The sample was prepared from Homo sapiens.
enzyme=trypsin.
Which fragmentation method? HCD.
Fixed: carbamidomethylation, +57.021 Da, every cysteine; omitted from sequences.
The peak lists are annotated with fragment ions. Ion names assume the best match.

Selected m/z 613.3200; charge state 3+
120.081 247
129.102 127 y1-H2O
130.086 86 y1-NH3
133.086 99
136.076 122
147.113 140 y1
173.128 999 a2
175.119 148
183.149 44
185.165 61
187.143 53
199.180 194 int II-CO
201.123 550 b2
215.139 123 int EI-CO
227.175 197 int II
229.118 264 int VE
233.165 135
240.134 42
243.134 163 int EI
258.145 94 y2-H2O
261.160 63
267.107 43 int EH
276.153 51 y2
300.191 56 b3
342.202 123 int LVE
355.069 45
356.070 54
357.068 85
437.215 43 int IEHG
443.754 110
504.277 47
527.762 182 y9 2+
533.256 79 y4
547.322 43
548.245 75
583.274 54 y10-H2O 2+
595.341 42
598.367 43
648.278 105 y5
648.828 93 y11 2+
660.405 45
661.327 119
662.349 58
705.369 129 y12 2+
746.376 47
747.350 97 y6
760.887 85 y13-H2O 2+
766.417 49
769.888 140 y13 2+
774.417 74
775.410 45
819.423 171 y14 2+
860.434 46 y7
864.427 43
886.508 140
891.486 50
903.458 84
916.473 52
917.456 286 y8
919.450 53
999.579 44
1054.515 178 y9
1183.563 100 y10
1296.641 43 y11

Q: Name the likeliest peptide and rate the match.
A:
  SLVEIIEHGLVDEQQ(deam)K (90%)
  SLVEIIEHGLVDEQ(deam)QK (5%)
Positional isomers that this scan does not fully resolve.

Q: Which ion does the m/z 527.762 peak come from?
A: Peak m/z 527.762 -> y9 2+: the last 9 residues (HGLVDEQQK), charge 2+.

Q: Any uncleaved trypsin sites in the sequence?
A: Zero missed sites.

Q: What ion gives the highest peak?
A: What appears at m/z 173.128 is a2, namely the first 2 residues (SL), charge 1+, minus CO.